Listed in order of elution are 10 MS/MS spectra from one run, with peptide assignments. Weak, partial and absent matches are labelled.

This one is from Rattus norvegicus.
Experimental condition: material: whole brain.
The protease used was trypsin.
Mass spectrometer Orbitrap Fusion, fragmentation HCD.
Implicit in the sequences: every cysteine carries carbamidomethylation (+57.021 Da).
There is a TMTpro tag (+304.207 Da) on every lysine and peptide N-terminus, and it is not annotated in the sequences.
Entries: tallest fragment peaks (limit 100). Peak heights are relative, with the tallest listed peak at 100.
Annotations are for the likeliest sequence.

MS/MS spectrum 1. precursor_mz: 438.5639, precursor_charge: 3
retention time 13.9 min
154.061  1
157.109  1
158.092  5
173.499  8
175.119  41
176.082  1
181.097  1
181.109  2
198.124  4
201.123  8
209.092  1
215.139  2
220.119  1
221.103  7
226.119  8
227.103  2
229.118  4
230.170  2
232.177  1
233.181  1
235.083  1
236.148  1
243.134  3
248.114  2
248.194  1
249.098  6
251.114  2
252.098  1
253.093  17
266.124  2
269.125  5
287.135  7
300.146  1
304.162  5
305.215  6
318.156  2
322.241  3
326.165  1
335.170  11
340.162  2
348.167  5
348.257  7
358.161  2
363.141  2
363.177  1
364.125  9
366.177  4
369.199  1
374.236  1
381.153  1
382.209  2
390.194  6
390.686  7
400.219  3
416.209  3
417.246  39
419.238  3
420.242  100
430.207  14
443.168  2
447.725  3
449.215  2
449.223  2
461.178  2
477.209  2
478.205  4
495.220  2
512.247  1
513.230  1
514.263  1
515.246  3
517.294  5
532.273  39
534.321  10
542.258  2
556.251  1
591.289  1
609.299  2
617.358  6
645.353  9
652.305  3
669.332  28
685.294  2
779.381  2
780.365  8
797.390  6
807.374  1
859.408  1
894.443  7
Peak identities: y(1) at 175.119; y(2) at 304.162; y(3) at 417.246; y(4) at 532.273; y(5) at 669.332; y(5)(2+) at 335.170; y(6) at 797.390; y(7) at 894.443; y(7)(2+) at 447.725; b(1) at 420.242; b(2) at 517.294; b(3) at 645.353; b(5)(2+) at 449.223; y(1)-18 at 157.109; y(1)-17 at 158.092; y(2)-17 at 287.135; y(3)-17 at 400.219; y(4)-18 at 514.263; y(4)-17 at 515.246; y(5)-17 at 652.305; y(5)-18(2+) at 326.165; y(6)-18 at 779.381; y(6)-17 at 780.365; y(6)-18(2+) at 390.194; y(6)-17(2+) at 390.686; a(3) at 617.358; internal PQ-28 at 198.124; internal DL-28 at 201.123; internal LE-28 at 215.139; internal PQ at 226.119; internal DL at 229.118; internal LE at 243.134; internal HD at 253.093; internal QH at 266.124; internal DLE at 358.161; internal PQH at 363.177; internal HDL at 366.177; internal QHD at 381.153; internal PQHD at 478.205; internal HDLE at 495.220; internal PQHDL at 591.289; tag ion at 305.215
ID: DPQHDLER, probability 0.99
Modifications: only the fixed ones | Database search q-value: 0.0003 | From protein: Cytochrome b-c1 complex subunit Rieske, mitochondrial (Uqcrfs1, P20788)

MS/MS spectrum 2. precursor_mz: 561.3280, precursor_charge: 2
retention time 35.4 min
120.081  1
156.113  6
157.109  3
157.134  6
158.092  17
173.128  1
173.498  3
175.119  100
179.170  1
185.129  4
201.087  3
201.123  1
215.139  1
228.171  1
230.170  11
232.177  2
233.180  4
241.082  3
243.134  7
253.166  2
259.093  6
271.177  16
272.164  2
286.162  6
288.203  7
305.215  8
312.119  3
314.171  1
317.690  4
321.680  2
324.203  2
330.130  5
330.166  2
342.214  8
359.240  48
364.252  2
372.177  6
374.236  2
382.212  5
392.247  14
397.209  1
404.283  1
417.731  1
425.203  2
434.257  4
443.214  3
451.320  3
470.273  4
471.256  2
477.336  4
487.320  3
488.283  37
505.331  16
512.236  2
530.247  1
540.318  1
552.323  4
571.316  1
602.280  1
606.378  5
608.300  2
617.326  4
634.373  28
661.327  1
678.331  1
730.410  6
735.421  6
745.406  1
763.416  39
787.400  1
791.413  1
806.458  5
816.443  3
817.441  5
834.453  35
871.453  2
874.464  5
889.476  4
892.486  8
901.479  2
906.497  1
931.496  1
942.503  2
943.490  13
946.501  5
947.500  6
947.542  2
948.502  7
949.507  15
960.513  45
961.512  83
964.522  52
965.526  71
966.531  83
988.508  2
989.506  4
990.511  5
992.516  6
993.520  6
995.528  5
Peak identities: y(1) at 175.119; y(2) at 288.203; y(3) at 359.240; y(4) at 488.283; y(5) at 617.326; y(6) at 730.410; b(1) at 392.247; b(2) at 505.331; b(3) at 634.373; b(4) at 763.416; b(5) at 834.453; b(6) at 947.542; y(1)-18 at 157.109; y(1)-17 at 158.092; y(2)-17 at 271.177; y(3)-17 at 342.214; y(4)-18 at 470.273; y(4)-17 at 471.256; b(2)-18 at 487.320; b(4)-18 at 745.406; b(5)-18 at 816.443; a(1) at 364.252; a(2) at 477.336; a(3) at 606.378; a(4) at 735.421; a(5) at 806.458; prec-18(2+) at 552.323; internal AL-28 at 157.134; internal AL at 185.129; internal EA at 201.087; internal LE-28 at 215.139; internal EE-18 at 241.082; internal LE at 243.134; internal EE at 259.093; internal EEA-18 at 312.119; internal EAL at 314.171; internal EEA at 330.130; internal LEE at 372.177; internal LEEA at 443.214; tag ion at 305.215
ID: SLEEALR, probability 0.50; or SLEEAIR, probability 0.50

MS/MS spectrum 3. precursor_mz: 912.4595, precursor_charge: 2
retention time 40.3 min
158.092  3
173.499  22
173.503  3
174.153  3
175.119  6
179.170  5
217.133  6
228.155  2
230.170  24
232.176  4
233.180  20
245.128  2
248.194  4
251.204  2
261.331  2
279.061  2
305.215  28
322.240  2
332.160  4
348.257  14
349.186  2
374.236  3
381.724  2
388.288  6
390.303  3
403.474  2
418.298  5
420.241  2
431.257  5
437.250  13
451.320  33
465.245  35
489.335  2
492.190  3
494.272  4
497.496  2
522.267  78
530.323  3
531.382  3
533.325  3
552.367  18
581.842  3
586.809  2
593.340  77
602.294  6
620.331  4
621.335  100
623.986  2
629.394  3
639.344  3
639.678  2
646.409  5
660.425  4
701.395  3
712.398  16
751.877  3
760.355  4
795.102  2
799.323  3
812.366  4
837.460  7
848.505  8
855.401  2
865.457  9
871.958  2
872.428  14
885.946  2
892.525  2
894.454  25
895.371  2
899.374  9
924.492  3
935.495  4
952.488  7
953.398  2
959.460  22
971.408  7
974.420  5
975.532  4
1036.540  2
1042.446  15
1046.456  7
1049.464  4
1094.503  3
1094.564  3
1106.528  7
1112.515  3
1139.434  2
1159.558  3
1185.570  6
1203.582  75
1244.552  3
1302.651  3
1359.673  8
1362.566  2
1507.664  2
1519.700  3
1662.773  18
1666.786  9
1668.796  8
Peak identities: y(1) at 451.320; y(2) at 552.367; y(3) at 712.398; y(4) at 872.428; y(5) at 959.460; y(6) at 1106.528; y(7) at 1203.582; y(7)(2+) at 602.294; y(8) at 1302.651; y(9) at 1359.673; b(1) at 465.245; b(2) at 522.267; b(3) at 621.335; b(5) at 865.457; b(6) at 952.488; b(7) at 1112.515; y(4)-17 at 855.401; y(7)-18 at 1185.570; b(7)-18 at 1094.503; a(1) at 437.250; a(2) at 494.272; a(3) at 593.340; a(5) at 837.460; a(6) at 924.492; internal PF-28 at 217.133; internal PF at 245.128; internal PFS at 332.160; internal PFSC at 492.190; tag ion at 305.215
ID: CGVPFSCCTK, probability 0.99
Modifications: only the fixed ones | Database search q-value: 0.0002 | From protein: Tetraspanin-5 (Tspan5, Q68VK5)

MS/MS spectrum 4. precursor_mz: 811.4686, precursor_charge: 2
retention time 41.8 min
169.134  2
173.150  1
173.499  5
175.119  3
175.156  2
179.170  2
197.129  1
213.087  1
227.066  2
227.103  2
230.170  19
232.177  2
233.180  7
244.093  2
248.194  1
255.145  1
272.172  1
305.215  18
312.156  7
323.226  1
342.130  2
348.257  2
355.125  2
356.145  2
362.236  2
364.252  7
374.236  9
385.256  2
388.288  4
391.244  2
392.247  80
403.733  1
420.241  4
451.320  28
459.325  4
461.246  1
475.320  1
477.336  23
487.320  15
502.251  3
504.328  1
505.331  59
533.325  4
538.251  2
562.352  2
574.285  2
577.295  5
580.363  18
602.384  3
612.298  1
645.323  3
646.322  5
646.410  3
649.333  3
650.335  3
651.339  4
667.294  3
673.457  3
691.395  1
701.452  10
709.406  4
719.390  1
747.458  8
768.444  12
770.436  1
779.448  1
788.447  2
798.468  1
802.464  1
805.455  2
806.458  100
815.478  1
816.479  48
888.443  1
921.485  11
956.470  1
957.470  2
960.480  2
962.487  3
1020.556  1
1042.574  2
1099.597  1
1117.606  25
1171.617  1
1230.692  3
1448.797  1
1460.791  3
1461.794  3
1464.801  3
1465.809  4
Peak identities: y(1) at 451.320; y(2) at 580.363; y(3) at 709.406; y(4) at 806.458; y(4)(2+) at 403.733; y(5) at 921.485; y(5)(2+) at 461.246; y(6) at 1020.556; y(7) at 1117.606; y(8) at 1230.692; b(1) at 392.247; b(2) at 505.331; b(3) at 602.384; b(4) at 701.452; b(5) at 816.479; b(7) at 1042.574; b(8) at 1171.617; y(2)-18 at 562.352; y(3)-18 at 691.395; y(4)-18 at 788.447; y(7)-18 at 1099.597; b(2)-18 at 487.320; b(5)-18 at 798.468; a(1) at 364.252; a(2) at 477.336; a(4) at 673.457; prec-18(2+) at 802.464; internal PV-28 at 169.134; internal PV at 197.129; internal DP at 213.087; internal PE at 227.103; internal PVD at 312.156; internal DPE at 342.130; internal PEE at 356.145; internal PVDPE at 538.251; internal PVDPEE at 667.294; tag ion at 305.215
ID: SIPVDPEEK, probability 0.99
Modifications: only the fixed ones | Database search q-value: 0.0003 | From protein: Chromodomain helicase DNA binding protein 2 (Chd2, A0A0G2KA92)

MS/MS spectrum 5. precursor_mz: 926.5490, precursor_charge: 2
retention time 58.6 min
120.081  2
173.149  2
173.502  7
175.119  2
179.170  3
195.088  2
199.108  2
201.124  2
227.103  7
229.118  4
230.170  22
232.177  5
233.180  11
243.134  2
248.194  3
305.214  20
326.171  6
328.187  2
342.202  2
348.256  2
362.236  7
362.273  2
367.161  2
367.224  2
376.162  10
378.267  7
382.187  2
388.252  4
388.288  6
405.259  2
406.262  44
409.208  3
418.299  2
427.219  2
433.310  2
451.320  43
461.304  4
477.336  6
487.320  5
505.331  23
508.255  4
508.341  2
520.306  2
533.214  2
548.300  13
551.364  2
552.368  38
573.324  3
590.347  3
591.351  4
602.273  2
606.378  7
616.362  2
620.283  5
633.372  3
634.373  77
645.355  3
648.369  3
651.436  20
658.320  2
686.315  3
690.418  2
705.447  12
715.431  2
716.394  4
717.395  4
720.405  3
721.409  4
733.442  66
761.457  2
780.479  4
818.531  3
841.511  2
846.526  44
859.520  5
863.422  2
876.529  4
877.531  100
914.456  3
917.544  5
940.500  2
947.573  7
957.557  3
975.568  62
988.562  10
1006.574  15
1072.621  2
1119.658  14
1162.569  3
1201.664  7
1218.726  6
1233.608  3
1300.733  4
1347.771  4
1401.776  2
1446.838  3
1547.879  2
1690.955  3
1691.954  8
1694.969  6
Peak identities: y(1) at 451.320; y(2) at 552.368; y(3) at 651.436; y(4) at 780.479; y(5) at 877.531; y(6) at 1006.574; y(7) at 1119.658; y(8) at 1218.726; y(9) at 1347.771; y(10) at 1446.838; b(1) at 406.262; b(2) at 505.331; b(3) at 634.373; b(4) at 733.442; b(5) at 846.526; b(6) at 975.568; b(7) at 1072.621; b(8) at 1201.664; b(9) at 1300.733; b(10) at 1401.776; y(1)-18 at 433.310; y(5)-18 at 859.520; y(6)-18 at 988.562; b(2)-18 at 487.320; b(3)-18 at 616.362; b(4)-18 at 715.431; b(6)-18 at 957.557; a(1) at 378.267; a(2) at 477.336; a(3) at 606.378; a(4) at 705.447; a(5) at 818.531; a(6) at 947.573; prec-18(2+) at 917.544; internal EP-28 at 199.108; internal VT at 201.124; internal EP at 227.103; internal VE at 229.118; internal LE at 243.134; internal PEV at 326.171; internal VEV at 328.187; internal EVL at 342.202; internal PEVT at 427.219; tag ion at 305.214
ID: TVEVLEPEVTK, probability 0.99
Modifications: only the fixed ones | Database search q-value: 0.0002

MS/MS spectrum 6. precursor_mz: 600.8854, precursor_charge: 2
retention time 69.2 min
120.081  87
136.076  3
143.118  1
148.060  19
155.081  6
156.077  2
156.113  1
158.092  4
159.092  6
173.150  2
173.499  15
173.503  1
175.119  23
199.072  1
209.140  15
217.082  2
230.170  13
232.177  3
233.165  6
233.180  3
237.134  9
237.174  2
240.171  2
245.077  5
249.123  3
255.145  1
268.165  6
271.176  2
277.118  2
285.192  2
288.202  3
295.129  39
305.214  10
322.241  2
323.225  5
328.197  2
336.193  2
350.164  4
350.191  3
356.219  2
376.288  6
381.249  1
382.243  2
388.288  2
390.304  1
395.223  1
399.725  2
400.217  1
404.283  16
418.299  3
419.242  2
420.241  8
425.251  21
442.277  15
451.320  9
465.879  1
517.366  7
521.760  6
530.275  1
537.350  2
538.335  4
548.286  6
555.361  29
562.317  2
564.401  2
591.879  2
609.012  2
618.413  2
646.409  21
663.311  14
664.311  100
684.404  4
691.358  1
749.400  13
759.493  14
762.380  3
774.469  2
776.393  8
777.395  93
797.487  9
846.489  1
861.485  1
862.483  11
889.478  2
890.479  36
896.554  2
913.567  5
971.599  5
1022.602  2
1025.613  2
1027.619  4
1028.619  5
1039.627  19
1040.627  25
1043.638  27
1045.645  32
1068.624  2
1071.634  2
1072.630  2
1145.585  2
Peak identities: y(1) at 175.119; y(2) at 288.202; y(4) at 442.277; y(5) at 555.361; y(6) at 684.404; y(7) at 797.487; b(1) at 404.283; b(2) at 517.366; b(3) at 646.409; b(4) at 759.493; b(6) at 913.567; y(1)-17 at 158.092; y(2)-17 at 271.176; y(3)-17 at 328.197; y(4)-17 at 425.251; y(5)-17 at 538.335; a(1) at 376.288; a(3) at 618.413; prec-18(2+) at 591.879; internal LPG at 268.165; internal IEL at 356.219; internal LPGI at 381.249; tag ion at 305.214
ID: VIELPGIR, probability 0.99
Modifications: only the fixed ones | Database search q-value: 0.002 | From protein: Ubiquitin carboxyl-terminal hydrolase 11 (Usp11, Q5D006)

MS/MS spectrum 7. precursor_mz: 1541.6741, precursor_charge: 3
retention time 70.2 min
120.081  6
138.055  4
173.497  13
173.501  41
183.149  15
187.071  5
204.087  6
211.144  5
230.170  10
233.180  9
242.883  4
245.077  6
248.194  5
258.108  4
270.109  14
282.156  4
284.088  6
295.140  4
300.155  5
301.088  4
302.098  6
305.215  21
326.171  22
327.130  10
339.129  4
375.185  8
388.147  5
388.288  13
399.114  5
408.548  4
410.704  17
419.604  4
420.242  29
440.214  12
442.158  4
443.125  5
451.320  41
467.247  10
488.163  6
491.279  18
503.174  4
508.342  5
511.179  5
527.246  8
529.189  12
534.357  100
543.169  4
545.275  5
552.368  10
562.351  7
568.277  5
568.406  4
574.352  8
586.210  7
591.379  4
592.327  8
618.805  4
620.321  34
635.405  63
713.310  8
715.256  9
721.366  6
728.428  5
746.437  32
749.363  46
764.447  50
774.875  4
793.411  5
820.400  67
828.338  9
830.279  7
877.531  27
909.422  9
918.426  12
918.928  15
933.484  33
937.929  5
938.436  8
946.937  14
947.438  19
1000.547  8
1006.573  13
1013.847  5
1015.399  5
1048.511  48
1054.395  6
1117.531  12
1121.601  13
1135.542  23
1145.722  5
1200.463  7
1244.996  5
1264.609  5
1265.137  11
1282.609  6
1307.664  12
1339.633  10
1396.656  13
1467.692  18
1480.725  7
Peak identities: y(1) at 451.320; y(2) at 552.368; b(1) at 420.242; b(2) at 491.279; b(3) at 620.321; b(4) at 749.363; b(5) at 820.400; b(6) at 933.484; b(7) at 1048.511; b(8) at 1135.542; b(9) at 1282.609; b(10) at 1339.633; b(11) at 1396.656; b(12) at 1467.692; y(2)-18 at 534.357; y(3)-64 at 635.405; y(4)-64 at 764.447; y(5)-64 at 877.531; y(6)-64 at 1006.573; y(7)-64 at 1121.601; y(9)-64 at 1307.664; b(8)-18 at 1117.531; b(9)-18 at 1264.609; a(3) at 592.327; a(4) at 721.366; internal ADA at 258.108; internal DGP at 270.109; internal ALD at 300.155; internal ADD at 302.098; internal PLD at 326.171; internal DGPG at 327.130; internal DNSA at 388.147; internal PLDN at 440.214; internal PLDNS at 527.246; internal PGDSGD at 529.189; imm F at 120.081; tag ion at 305.215
ID: DAEEALDSFGGAPLDNSADDADADGPGDSGDGEDELEM[+15.9949]TK, probability 0.90
Modifications: oxidation on M38 | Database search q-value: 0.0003 | From protein: Voltage-gated potassium channel KCNC1 (Kcnc1, P25122)

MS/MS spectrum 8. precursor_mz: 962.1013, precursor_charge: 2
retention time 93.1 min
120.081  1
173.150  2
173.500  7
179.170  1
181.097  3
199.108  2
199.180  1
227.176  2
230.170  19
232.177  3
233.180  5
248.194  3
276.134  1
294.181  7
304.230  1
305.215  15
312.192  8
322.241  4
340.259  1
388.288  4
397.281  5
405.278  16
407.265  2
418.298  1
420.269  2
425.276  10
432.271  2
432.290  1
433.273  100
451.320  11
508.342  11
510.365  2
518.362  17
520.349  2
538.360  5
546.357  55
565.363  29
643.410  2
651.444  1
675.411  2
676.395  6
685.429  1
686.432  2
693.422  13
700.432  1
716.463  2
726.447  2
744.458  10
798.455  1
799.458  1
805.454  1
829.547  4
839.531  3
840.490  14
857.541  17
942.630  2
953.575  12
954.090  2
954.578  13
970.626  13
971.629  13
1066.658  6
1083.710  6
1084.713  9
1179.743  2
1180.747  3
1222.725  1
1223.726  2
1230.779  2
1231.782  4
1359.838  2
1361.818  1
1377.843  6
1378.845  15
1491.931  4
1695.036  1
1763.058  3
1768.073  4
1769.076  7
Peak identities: y(1) at 451.320; y(2) at 508.342; y(3) at 565.363; y(4) at 693.422; y(5) at 840.490; y(6) at 953.575; y(7) at 1066.658; y(8) at 1179.743; y(10) at 1377.843; b(1) at 433.273; b(2) at 546.357; b(3) at 643.410; b(4) at 744.458; b(5) at 857.541; b(6) at 970.626; b(7) at 1083.710; b(8) at 1230.779; y(4)-18 at 675.411; y(4)-17 at 676.395; y(10)-18 at 1359.838; b(4)-18 at 726.447; b(5)-18 at 839.531; a(1) at 405.278; a(2) at 518.362; a(4) at 716.463; a(5) at 829.547; a(6) at 942.630; internal PT-18 at 181.097; internal PT at 199.108; internal LI-28 at 199.180; internal LI at 227.176; internal FQ at 276.134; internal LPT-18 at 294.181; internal LPT at 312.192; internal LIL at 340.259; internal LPTL at 425.276; internal PTLIL at 538.360; internal PTLILF at 685.429; imm F at 120.081; tag ion at 305.215; y(6) isotope at 954.578; b(6) isotope at 971.629
ID: QLPTLILFQGGK, probability 0.99
Modifications: only the fixed ones | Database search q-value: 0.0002 | From protein: Thioredoxin-related transmembrane protein 2 (Tmx2, Q5XIK2)

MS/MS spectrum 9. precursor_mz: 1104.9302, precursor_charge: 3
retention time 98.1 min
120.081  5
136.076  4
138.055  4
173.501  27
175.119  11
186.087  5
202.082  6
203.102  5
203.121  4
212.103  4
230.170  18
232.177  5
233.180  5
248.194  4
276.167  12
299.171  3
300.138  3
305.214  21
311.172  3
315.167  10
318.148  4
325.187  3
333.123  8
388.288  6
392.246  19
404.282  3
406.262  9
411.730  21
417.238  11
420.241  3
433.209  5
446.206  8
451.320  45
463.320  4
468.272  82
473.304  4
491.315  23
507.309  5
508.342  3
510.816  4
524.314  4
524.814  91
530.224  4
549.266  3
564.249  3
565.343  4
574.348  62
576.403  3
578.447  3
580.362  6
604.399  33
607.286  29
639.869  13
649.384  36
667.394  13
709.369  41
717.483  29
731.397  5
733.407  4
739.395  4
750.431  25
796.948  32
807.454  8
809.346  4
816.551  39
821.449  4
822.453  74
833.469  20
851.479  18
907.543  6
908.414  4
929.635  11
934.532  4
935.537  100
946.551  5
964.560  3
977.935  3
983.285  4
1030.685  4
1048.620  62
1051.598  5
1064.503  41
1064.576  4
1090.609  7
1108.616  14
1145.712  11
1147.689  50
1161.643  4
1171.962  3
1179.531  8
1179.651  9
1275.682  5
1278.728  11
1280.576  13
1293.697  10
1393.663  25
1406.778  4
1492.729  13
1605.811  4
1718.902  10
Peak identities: y(1) at 451.320; y(2) at 580.362; y(3) at 667.394; b(1) at 406.262; b(2) at 507.309; b(4) at 709.369; b(5) at 822.453; b(6) at 935.537; b(7) at 1048.620; b(8) at 1147.689; b(9) at 1278.728; y(3)-18 at 649.384; y(4)-64 at 750.431; y(5)-64 at 851.479; y(6)-64 at 964.560; y(7)-64 at 1051.598; y(8)-64 at 1108.616; y(9)-64 at 1179.651; y(11)-64 at 1406.778; y(21)-18(2+) at 1293.697; a(6) at 907.543; internal LNA at 299.171; internal VMS-18 at 300.138; internal SNL at 315.167; internal VMS at 318.148; internal MSN at 333.123; internal MSNL at 446.206; imm Y at 136.076; tag ion at 305.214
ID: TTSDLLLVMSNLYSLNAGSLTM[+15.9949]SEK, probability 0.90
Modifications: oxidation on M22 | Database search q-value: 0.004 | From protein: UTP--glucose-1-phosphate uridylyltransferase (Ugp2, A0A9K3Y8H8)

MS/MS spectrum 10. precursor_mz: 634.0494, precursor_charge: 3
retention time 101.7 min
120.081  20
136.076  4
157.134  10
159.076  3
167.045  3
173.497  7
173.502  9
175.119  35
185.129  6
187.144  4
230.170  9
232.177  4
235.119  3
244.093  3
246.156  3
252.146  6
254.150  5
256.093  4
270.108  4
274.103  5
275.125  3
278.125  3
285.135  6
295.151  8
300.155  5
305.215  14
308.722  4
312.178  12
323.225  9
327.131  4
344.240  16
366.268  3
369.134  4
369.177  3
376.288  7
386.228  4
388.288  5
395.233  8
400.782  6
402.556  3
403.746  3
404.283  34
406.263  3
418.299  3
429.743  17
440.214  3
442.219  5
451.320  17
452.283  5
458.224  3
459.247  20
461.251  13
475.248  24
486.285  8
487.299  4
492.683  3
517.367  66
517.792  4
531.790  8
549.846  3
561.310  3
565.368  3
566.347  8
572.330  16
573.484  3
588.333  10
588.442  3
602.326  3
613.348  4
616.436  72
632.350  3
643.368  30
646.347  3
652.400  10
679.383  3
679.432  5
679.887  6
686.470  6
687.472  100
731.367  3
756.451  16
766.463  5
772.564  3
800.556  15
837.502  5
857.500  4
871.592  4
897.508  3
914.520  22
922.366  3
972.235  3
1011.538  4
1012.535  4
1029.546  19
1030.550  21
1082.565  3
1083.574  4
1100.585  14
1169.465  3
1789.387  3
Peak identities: y(1) at 175.119; y(2) at 312.178; y(3) at 459.247; y(4) at 572.330; y(5) at 643.368; y(6) at 756.451; y(7) at 857.500; y(8) at 914.520; y(9) at 1029.546; y(10) at 1100.585; b(1) at 404.283; b(2) at 517.367; b(3) at 616.436; b(4) at 687.472; b(5) at 800.556; b(6) at 871.592; y(2)-17 at 295.151; y(3)-17 at 442.219; y(9)-18 at 1011.538; y(10)-18 at 1082.565; a(1) at 376.288; a(3) at 588.442; a(5) at 772.564; internal AL-28 at 157.134; internal GT at 159.076; internal AL at 185.129; internal ADG at 244.093; internal DGT-18 at 256.093; internal DGT at 274.103; internal FH at 285.135; internal LAD at 300.155; imm F at 120.081; tag ion at 305.215; y(9)-18 isotope at 1012.535; y(9) isotope at 1030.550; y(10)-18 isotope at 1083.574
ID: VLVALADGTLAIFHR, probability 0.99
Modifications: only the fixed ones | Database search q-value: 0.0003